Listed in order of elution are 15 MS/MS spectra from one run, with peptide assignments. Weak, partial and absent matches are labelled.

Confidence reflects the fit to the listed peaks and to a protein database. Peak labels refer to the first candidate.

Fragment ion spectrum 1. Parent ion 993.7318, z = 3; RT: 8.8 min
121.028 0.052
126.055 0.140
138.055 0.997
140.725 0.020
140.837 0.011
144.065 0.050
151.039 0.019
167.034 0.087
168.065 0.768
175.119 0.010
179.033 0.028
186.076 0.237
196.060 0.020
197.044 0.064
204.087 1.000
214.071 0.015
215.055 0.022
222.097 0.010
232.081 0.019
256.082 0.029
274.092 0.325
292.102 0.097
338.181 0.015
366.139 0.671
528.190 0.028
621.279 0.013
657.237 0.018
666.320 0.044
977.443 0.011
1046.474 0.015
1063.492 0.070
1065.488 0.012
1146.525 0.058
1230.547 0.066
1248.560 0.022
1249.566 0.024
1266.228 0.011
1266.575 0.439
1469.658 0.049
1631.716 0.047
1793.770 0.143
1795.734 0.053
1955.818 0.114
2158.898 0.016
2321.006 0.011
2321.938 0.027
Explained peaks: 138.055: ox HexNAc fragment, 144.065: ox HexNAc fragment, 168.065: ox HexNAc-2H2O, 175.119: y1+, 186.076: ox HexNAc-H2O, 204.087: ox HexNAc, 274.092: ox NeuAc-H2O, 292.102: ox NeuAc, 366.139: ox HexHexNAc, 528.190: ox Hex2HexNAc, 621.279: y5+, 657.237: ox HexHexNAcNeuAc, 1063.492: Y0+, 1266.575: Y1+, 1469.658: Y2+, 1631.716: Y3+, 1793.770: Y4+, 1955.818: Y5+
Best hit: N(+1913.68)GTAVC(+57.02)ATNR picked at isotope +2, 90%
Modifications: an N-glycan of composition HexNAc4Hex5NeuAc1 on N1 and carbamidomethylation on C6; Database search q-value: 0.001

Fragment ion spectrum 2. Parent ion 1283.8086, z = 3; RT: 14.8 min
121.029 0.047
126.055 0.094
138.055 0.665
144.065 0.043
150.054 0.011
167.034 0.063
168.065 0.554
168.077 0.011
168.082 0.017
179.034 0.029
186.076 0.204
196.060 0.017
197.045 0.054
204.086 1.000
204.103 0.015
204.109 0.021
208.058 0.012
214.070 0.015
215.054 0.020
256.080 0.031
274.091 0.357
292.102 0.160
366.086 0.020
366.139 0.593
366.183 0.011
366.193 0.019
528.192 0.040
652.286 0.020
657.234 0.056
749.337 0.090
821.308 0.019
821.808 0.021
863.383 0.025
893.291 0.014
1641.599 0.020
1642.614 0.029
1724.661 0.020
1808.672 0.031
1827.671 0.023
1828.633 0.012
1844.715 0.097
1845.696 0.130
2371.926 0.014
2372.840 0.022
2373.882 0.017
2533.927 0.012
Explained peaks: 138.055: ox HexNAc fragment, 144.065: ox HexNAc fragment, 168.065: ox HexNAc-2H2O, 186.076: ox HexNAc-H2O, 204.086: ox HexNAc, 274.091: ox NeuAc-H2O, 292.102: ox NeuAc, 366.139: ox HexHexNAc, 528.192: ox Hex2HexNAc, 652.286: y5+, 657.234: ox HexHexNAcNeuAc, 749.337: y6+, 821.308: Y0++, 821.808: Y0++ isotope, 863.383: y7+, 893.291: b7+, 1641.599: Y0+, 1642.614: Y0+ isotope, 1844.715: Y1+, 2371.926: Y4+, 2533.927: Y5+
Best hit: NC(+57.02)C(+57.02)NTENPPGC(+57.02)YR with an N-glycan of about 2206 Da, composition not settled, taking the precursor as the M+2 isotope peak, 90%

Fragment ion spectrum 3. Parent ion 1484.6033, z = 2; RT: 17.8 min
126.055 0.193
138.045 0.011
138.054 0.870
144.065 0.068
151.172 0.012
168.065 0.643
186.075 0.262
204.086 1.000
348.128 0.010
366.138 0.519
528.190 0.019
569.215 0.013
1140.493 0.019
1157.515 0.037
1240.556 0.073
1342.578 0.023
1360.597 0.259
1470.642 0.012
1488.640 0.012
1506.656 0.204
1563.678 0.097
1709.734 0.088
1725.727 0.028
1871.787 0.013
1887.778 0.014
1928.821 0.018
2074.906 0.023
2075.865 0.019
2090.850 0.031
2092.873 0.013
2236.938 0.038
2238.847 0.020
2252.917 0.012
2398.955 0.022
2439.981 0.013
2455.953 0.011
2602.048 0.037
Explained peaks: no assignments
Best hit: not identified

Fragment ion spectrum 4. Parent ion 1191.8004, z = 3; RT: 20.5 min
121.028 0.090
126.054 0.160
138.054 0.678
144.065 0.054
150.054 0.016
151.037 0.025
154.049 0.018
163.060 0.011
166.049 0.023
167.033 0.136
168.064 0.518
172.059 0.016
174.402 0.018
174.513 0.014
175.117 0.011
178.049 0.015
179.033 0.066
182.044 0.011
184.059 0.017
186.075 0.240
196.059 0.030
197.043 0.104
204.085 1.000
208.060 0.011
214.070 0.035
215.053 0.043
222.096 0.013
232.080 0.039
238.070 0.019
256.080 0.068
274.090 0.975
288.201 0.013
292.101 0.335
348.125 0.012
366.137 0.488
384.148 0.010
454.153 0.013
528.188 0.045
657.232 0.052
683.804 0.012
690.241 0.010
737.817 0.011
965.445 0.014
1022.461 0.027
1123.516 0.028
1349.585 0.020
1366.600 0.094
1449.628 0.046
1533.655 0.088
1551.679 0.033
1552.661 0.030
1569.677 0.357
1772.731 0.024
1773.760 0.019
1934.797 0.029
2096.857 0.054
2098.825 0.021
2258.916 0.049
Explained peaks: 138.054: ox HexNAc fragment, 144.065: ox HexNAc fragment, 168.064: ox HexNAc-2H2O, 175.117: y1+, 186.075: ox HexNAc-H2O, 204.085: ox HexNAc, 274.090: ox NeuAc-H2O, 288.201: y2+, 292.101: ox NeuAc, 366.137: ox HexHexNAc, 384.148: b4-H2O+, 528.188: ox Hex2HexNAc, 657.232: ox HexHexNAcNeuAc, 683.804: Y0++, 965.445: y7+, 1022.461: y8+, 1123.516: y9+, 1366.600: Y0+, 1569.677: Y1+, 1772.731: Y2+, 1934.797: Y3+, 2096.857: Y4+, 2258.916: Y5+
Best hit: N(+2204.77)ETGPYQC(+57.02)EIR picked at isotope +2, 90%
Modifications: an N-glycan of composition HexNAc4Hex5NeuAc2 on N1 and carbamidomethylation on C8; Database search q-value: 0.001

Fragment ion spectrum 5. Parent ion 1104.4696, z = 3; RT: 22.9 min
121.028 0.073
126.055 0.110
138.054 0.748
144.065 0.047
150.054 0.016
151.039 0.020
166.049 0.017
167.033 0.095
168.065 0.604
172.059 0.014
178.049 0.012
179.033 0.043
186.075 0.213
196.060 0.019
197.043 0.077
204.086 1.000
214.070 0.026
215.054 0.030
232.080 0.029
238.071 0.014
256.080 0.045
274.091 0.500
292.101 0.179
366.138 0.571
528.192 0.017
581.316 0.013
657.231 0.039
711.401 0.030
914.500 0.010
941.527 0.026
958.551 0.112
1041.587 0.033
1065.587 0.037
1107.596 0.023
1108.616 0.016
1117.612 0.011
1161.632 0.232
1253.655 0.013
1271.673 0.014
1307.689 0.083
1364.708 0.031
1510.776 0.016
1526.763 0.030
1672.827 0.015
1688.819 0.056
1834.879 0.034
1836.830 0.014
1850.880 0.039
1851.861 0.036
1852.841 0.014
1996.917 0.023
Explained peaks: no assignments
Best hit: no peptide assigned

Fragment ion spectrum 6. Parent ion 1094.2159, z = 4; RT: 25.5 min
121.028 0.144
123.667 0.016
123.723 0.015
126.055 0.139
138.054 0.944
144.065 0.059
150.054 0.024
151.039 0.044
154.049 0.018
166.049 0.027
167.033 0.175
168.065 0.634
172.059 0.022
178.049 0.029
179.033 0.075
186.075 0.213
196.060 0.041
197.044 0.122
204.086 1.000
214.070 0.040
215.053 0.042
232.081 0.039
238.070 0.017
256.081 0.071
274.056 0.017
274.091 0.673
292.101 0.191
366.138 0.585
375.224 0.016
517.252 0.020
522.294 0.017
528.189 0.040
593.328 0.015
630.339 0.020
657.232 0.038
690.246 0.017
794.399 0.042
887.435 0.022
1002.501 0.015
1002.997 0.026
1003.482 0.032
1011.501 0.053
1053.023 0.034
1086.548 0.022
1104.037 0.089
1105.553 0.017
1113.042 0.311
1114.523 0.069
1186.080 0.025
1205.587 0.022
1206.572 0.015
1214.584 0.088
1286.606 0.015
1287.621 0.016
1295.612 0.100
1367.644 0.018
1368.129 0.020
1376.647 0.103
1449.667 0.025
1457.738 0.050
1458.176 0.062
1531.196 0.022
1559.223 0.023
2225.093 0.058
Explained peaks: 138.054: ox HexNAc fragment, 144.065: ox HexNAc fragment, 168.065: ox HexNAc-2H2O, 186.075: ox HexNAc-H2O, 204.086: ox HexNAc, 274.091: ox NeuAc-H2O, 292.101: ox NeuAc, 366.138: ox HexHexNAc, 375.224: y3+, 517.252: b4+, 522.294: y4+, 528.189: ox Hex2HexNAc, 593.328: y5+, 630.339: b5+, 657.232: ox HexHexNAcNeuAc, 794.399: y7+, 887.435: b7+, 1011.501: Y0++, 1113.042: Y1++, 1186.080: Y1+Fuc++, 1214.584: Y2++, 1287.621: Y2+Fuc++, 1295.612: Y3++, 1376.647: Y4++, 2225.093: Y1+
Best hit: ELHHLQEQN(+2350.83)VSNAFLDK picked at isotope +1, 90%
Modifications: an N-glycan of composition HexNAc4Hex5Fuc1NeuAc2 on N9; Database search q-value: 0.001

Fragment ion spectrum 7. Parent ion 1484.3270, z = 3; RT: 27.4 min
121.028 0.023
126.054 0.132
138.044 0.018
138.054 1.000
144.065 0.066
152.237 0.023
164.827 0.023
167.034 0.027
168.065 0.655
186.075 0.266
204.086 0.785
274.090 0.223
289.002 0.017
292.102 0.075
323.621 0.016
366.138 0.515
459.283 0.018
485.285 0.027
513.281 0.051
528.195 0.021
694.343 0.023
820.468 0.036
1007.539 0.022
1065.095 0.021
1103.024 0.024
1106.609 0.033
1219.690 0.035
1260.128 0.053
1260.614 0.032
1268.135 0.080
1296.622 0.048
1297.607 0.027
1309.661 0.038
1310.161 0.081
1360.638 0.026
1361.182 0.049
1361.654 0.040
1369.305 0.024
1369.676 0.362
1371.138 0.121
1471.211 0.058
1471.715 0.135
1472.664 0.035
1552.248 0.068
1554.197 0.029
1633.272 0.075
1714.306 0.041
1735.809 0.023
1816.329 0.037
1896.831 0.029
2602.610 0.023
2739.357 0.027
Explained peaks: 138.054: ox HexNAc fragment, 144.065: ox HexNAc fragment, 168.065: ox HexNAc-2H2O, 186.075: ox HexNAc-H2O, 204.086: ox HexNAc, 274.090: ox NeuAc-H2O, 292.102: ox NeuAc, 366.138: ox HexHexNAc, 485.285: a4+, 513.281: b4+, 1007.539: b8+, 1103.024: b18++, 1106.609: b9+, 1219.690: b10+, 1268.135: Y0++, 1369.676: Y1++, 1471.211: Y2++, 1471.715: Y2++ isotope, 1552.248: Y3++, 1633.272: Y4++, 1714.306: Y5++
Best hit: VYIHPFHLVIHN(+1913.68)ESTC(+57.02)EQLAK picked at isotope +2, 90%
Modifications: an N-glycan of composition HexNAc4Hex5NeuAc1 on N12 and carbamidomethylation on C16; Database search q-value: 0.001

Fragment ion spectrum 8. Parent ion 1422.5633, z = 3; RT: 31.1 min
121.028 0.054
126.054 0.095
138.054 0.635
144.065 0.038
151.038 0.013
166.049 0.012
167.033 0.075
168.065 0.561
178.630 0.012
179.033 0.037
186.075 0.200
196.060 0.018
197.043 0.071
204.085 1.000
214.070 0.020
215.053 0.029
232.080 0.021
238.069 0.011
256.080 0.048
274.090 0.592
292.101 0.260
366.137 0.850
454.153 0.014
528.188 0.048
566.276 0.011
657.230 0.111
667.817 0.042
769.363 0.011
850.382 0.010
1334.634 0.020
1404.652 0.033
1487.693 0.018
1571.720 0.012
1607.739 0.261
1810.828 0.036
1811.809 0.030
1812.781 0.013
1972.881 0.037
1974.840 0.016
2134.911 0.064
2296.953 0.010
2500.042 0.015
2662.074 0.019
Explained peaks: no assignments
Best hit: none found

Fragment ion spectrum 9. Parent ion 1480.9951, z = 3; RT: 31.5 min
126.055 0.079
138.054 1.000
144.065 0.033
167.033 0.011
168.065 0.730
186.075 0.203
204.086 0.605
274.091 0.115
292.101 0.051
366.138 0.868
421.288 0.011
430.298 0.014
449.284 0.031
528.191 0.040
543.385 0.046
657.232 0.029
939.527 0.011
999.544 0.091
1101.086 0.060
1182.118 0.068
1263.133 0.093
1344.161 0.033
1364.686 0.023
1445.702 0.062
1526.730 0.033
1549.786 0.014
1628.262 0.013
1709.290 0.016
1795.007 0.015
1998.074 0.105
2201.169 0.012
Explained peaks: 138.054: ox HexNAc fragment, 144.065: ox HexNAc fragment, 168.065: ox HexNAc-2H2O, 186.075: ox HexNAc-H2O, 204.086: ox HexNAc, 274.091: ox NeuAc-H2O, 292.101: ox NeuAc, 366.138: ox HexHexNAc, 430.298: y4+, 449.284: b4+, 528.191: ox Hex2HexNAc, 543.385: y5+, 657.232: ox HexHexNAcNeuAc, 999.544: Y1++, 1101.086: Y2++, 1182.118: Y3++, 1263.133: Y4++, 1344.161: Y5++, 1795.007: Y0+, 1998.074: Y1+, 2201.169: Y2+
Best hit: VVLHPN(+2643.94)YSQVDIGLIK picked at isotope +2, 90%
Modifications: an N-glycan of composition HexNAc6Hex7NeuAc1 on N6; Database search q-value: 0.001

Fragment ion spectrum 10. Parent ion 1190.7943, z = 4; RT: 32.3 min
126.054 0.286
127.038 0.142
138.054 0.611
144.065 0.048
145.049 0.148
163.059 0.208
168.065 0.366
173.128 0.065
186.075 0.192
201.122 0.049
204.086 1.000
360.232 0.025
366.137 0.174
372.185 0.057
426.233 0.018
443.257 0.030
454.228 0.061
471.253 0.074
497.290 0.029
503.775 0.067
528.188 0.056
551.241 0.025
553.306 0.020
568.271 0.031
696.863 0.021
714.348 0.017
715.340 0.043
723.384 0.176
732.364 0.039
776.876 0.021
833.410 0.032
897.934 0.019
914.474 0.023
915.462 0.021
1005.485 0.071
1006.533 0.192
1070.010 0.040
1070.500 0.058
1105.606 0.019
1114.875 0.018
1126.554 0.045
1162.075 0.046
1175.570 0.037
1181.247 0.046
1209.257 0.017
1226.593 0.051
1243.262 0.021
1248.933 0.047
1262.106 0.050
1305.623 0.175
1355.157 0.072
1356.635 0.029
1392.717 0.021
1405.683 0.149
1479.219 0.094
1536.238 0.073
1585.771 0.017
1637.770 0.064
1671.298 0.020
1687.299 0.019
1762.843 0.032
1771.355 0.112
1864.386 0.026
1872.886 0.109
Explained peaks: 138.054: ox HexNAc fragment, 144.065: ox HexNAc fragment, 168.065: ox HexNAc-2H2O, 173.128: a2+, 186.075: ox HexNAc-H2O, 201.122: b2+, 204.086: ox HexNAc, 360.232: y3+, 366.137: ox HexHexNAc, 372.185: b4+, 443.257: a5+, 454.228: b5-NH3+, 471.253: b5+, 497.290: y4+, 503.775: y9++, 528.188: ox Hex2HexNAc, 553.306: y10++, 568.271: b6-NH3+, 696.863: y13++, 714.348: b7-H2O+, 715.340: b7-NH3+, 723.384: y6+, 732.364: b7+, 776.876: y14++, 833.410: b8+, 897.934: y16++, 914.474: b9-H2O+, 915.462: b9-NH3+, 1005.485: y18++, 1006.533: y9+, 1070.010: y19++, 1105.606: y10+, 1126.554: y20++, 1162.075: y21++, 1181.247: Y0+++, 1226.593: y22++, 1248.933: Y1+++, 1262.106: y23++, 1305.623: y24++, 1355.157: y25++, 1392.717: y13+, 1405.683: y26++, 1479.219: y27++, 1536.238: y28++, 1585.771: y29++, 1671.298: y31++, 1771.355: Y0++, 1872.886: Y1++
Best hit: SLGNVNFTVSAEALESQELC(+57.02)GTEVPSVPEHGRK carrying about 1216 Da of N-glycan of unsettled composition, taking the precursor as the M+2 isotope peak, 90%

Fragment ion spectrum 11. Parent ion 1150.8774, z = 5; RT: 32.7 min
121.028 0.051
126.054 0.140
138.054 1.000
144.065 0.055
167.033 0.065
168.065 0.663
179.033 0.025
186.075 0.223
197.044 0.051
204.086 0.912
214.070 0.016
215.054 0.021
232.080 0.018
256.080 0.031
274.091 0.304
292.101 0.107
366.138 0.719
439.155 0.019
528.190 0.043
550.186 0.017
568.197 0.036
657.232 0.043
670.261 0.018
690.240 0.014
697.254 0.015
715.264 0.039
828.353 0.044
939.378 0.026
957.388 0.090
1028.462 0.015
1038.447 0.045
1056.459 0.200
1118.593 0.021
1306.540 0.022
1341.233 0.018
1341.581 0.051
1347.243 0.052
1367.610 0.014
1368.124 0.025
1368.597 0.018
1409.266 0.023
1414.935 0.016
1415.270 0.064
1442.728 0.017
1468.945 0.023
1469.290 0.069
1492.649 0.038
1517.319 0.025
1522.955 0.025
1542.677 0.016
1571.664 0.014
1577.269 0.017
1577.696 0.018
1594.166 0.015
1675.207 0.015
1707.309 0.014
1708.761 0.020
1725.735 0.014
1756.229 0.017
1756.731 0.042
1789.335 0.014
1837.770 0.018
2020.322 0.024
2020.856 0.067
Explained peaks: 138.054: ox HexNAc fragment, 144.065: ox HexNAc fragment, 168.065: ox HexNAc-2H2O, 186.075: ox HexNAc-H2O, 204.086: ox HexNAc, 274.091: ox NeuAc-H2O, 292.101: ox NeuAc, 366.138: ox HexHexNAc, 439.155: b4+, 528.190: ox Hex2HexNAc, 550.186: b5-H2O+, 568.197: b5+, 657.232: ox HexHexNAcNeuAc, 670.261: internal PEAQED, 697.254: b6-H2O+, 715.264: b6+, 828.353: b7+, 939.378: b8-H2O+, 957.388: b8+, 1028.462: a9+, 1038.447: b9-H2O+, 1056.459: b9+, 1347.243: Y1+++, 1367.610: b24++, 1414.935: Y2+++, 1415.270: Y2+++ isotope, 1468.945: Y3+++, 1469.290: Y3+++ isotope, 1492.649: b27-H2O++, 1725.735: b15+
Best hit: EGDHEFLEVPEAQEDVEATFPVHQPGN(+1913.68)YSC(+57.02)SYR, 90%
Modifications: an N-glycan of composition HexNAc4Hex5NeuAc1 on N27 and carbamidomethylation on C30; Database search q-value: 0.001

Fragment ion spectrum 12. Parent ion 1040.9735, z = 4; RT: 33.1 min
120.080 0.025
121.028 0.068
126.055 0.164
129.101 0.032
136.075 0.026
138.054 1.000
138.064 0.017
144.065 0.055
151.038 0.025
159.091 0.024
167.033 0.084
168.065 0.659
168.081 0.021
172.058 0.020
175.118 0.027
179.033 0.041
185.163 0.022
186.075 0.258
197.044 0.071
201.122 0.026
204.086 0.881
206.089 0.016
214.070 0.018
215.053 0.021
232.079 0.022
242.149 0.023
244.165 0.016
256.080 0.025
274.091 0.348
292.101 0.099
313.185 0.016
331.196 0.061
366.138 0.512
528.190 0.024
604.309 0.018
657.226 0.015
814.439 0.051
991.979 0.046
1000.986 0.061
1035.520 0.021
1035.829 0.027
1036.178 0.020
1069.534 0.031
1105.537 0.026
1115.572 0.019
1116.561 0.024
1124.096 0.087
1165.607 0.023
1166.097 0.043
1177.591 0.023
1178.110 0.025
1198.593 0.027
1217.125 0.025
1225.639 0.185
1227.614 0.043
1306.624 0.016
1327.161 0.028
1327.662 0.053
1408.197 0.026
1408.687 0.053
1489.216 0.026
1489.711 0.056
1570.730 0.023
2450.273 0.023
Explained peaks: 120.080: imm F, 129.101: y1-H2O+, 136.075: imm Y, 138.054: ox HexNAc fragment, 144.065: ox HexNAc fragment, 168.065: ox HexNAc-2H2O, 186.075: ox HexNAc-H2O, 204.086: ox HexNAc, 242.149: b2+, 274.091: ox NeuAc-H2O, 292.101: ox NeuAc, 313.185: b3+, 331.196: y3+, 366.138: ox HexHexNAc, 528.190: ox Hex2HexNAc, 604.309: y5+, 657.226: ox HexHexNAcNeuAc, 814.439: y7+, 1124.096: Y0++, 1177.591: b10+, 1225.639: Y1++, 1327.161: Y2++, 1327.662: Y2++ isotope, 1408.197: Y3++, 1408.687: Y3++ isotope, 1489.216: Y4++, 1489.711: Y4++ isotope, 2450.273: Y1+
Best hit: LQAPLN(+1913.68)YTEFQKPIC(+57.02)LPSK, 90%
Modifications: an N-glycan of composition HexNAc4Hex5NeuAc1 on N6 and carbamidomethylation on C15; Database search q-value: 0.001

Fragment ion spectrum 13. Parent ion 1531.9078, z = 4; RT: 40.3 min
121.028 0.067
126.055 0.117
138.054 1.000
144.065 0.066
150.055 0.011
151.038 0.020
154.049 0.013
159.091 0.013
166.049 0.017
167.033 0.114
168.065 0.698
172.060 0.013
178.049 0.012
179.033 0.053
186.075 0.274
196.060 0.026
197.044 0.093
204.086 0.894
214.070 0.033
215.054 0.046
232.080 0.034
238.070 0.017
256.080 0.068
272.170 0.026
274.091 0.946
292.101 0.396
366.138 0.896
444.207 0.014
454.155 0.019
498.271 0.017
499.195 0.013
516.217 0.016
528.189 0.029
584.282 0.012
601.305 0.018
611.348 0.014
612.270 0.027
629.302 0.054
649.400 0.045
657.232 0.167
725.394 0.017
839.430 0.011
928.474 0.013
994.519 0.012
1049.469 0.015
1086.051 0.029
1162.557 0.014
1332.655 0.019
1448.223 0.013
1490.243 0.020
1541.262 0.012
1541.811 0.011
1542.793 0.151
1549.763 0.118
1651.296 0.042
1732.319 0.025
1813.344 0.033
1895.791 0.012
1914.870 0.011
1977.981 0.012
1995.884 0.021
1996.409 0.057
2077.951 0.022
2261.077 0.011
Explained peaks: no assignments
Best hit: no peptide assigned

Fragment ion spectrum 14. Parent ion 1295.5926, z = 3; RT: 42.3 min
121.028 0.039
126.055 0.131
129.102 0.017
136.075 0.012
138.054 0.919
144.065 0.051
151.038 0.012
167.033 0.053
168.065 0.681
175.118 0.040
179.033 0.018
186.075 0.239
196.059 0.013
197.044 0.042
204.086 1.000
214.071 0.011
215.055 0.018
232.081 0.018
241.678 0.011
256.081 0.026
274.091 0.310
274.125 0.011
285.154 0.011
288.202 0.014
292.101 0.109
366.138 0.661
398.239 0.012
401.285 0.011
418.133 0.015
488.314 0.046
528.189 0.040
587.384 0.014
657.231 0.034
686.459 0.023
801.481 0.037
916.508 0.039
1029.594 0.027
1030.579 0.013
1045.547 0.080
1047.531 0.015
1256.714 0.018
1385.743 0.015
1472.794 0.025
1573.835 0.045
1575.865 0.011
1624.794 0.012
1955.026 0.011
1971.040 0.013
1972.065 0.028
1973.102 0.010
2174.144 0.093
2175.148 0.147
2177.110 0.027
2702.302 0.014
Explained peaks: 138.054: ox HexNAc fragment, 144.065: ox HexNAc fragment, 168.065: ox HexNAc-2H2O, 175.118: y1+, 186.075: ox HexNAc-H2O, 204.086: ox HexNAc, 274.091: ox NeuAc-H2O, 285.154: b3+, 288.202: y2+, 292.101: ox NeuAc, 366.138: ox HexHexNAc, 398.239: b4+, 401.285: y3+, 488.314: y4+, 528.189: ox Hex2HexNAc, 587.384: y5+, 657.231: ox HexHexNAcNeuAc, 686.459: y6+, 801.481: y7+, 916.508: y8+, 1029.594: y9+, 1256.714: y11+, 1385.743: y12+, 1472.794: y13+, 1573.835: y14+, 1971.040: Y0+, 2174.144: Y1+, 2175.148: Y1+ isotope
Best hit: AVN(+1913.68)ITSENLIDDVVSLIR, 90%
Modifications: an N-glycan of composition HexNAc4Hex5NeuAc1 on N3; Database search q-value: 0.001

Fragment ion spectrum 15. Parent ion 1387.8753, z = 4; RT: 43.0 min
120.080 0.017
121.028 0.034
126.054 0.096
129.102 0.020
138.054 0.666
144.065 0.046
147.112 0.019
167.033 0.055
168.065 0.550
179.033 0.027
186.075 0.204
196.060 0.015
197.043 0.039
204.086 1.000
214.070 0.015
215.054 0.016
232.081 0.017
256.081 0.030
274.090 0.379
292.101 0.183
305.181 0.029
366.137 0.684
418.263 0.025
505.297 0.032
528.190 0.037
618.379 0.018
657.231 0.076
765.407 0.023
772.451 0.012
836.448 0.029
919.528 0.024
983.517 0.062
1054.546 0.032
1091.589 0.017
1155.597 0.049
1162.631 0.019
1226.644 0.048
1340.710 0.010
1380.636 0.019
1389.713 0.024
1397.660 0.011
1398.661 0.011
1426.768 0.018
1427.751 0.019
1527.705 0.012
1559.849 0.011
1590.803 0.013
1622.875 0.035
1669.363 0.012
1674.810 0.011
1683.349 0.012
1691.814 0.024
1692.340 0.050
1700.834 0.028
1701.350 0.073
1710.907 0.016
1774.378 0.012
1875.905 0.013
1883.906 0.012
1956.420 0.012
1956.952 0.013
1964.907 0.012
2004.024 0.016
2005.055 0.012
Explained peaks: no assignments
Best hit: unknown

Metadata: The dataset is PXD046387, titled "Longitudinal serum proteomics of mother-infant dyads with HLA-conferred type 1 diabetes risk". The biological material was derived from Homo sapiens. Recorded for this sample: material: serum; clinical group: HLA-conferred type 1 diabetes risk; time: time of delivery. Cleaved with trypsin. Instrument: Q Exactive HF; fragmentation: HCD.